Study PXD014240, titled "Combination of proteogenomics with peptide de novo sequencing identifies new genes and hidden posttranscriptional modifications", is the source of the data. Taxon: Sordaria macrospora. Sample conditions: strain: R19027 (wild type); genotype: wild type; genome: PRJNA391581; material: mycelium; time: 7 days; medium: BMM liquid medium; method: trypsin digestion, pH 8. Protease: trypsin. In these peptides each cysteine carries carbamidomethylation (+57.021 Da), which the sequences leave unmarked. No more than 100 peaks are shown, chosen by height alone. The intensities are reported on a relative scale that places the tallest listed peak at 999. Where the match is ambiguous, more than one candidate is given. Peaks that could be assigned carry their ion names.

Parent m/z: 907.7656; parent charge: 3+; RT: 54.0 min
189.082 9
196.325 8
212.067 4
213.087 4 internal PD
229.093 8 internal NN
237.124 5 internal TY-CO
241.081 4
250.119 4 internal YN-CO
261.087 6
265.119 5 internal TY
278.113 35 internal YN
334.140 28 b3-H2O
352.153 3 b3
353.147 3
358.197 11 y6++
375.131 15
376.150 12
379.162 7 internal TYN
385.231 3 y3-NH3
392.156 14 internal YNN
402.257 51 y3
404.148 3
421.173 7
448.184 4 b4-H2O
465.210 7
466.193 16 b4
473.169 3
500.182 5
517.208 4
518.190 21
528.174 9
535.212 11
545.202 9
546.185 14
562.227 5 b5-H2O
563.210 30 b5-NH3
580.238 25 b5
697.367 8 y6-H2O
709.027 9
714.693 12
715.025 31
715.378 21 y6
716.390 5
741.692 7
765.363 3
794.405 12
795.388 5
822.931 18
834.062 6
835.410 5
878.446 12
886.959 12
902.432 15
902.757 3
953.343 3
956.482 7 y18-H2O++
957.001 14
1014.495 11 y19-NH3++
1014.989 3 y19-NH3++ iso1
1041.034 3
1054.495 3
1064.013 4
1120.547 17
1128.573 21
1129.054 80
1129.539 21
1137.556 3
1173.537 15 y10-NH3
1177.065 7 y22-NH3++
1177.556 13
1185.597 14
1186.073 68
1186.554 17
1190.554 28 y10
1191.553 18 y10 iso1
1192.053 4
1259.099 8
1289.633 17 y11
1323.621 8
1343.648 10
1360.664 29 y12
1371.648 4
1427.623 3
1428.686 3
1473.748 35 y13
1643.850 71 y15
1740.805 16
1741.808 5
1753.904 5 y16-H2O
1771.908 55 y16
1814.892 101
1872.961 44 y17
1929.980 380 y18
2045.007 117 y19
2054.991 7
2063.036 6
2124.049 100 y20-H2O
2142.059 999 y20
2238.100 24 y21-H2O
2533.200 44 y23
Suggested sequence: STYNNPDGTQGLLAVSQMEPTDARR
Match confidence: almost certain
Next best: none
Molecular formula: C112H181N35O42S; Calculated mass: 2720.2824 Da; Bond coverage: 15 of 24; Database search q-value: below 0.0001; Protein match: Aminopeptidase (SMACR_00380, A0A8S8ZP02); Location: 225-249; Organism: Sordaria macrospora; Residues whose order the peaks leave open: S1-T2, G11-L12, S16-E19, P20-D22, A23-R25